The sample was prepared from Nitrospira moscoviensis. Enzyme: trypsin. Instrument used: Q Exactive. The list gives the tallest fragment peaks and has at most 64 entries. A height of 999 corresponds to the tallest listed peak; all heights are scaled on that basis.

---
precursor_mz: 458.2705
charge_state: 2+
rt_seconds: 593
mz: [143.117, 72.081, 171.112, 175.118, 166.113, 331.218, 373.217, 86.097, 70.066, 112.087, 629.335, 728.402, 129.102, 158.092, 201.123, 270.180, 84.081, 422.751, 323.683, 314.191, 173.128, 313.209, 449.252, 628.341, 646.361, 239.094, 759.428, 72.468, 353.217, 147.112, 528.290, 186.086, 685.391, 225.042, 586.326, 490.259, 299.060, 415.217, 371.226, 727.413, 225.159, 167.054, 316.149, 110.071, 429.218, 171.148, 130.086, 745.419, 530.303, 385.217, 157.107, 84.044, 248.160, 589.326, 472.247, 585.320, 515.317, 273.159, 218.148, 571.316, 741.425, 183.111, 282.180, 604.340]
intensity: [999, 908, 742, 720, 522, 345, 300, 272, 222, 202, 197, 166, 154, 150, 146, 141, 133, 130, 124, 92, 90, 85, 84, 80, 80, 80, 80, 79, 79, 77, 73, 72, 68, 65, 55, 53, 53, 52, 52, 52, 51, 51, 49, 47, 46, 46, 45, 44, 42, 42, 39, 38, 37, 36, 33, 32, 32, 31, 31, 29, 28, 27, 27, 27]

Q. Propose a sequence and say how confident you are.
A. AVVTVDRR
How sure: 0.99

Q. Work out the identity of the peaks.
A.
| m/z | ion |
|---|---|
| 175.118 | y_1 |
| 331.218 | y_2 |
| 273.159 | y_4^2 |
| 646.361 | y_5 |
| 323.683 | y_5^2 |
| 373.217 | y_6^2 |
| 422.751 | y_7^2 |
| 171.112 | b_2 |
| 270.180 | b_3 |
| 371.226 | b_4 |
| 585.320 | b_6 |
| 741.425 | b_7 |
| 157.107 | y_1-H2O |
| 158.092 | y_1-NH3 |
| 313.209 | y_2-H2O |
| 314.191 | y_2-NH3 |
| 429.218 | y_3-NH3 |
| 528.290 | y_4-NH3 |
| 629.335 | y_5-NH3 |
| 727.413 | y_6-H2O |
| 728.402 | y_6-NH3 |
| 353.217 | b_4-H2O |
| 143.117 | a_2 |
| 173.128 | internal VT-CO |
| 183.111 | internal VT-H2O |
| 201.123 | internal VT |
| 316.149 | internal TVD |
| 415.217 | internal VTVD |
| 472.247 | internal TVDR |
| 72.081 | V immonium |
| 112.087 | R-NH3 immonium |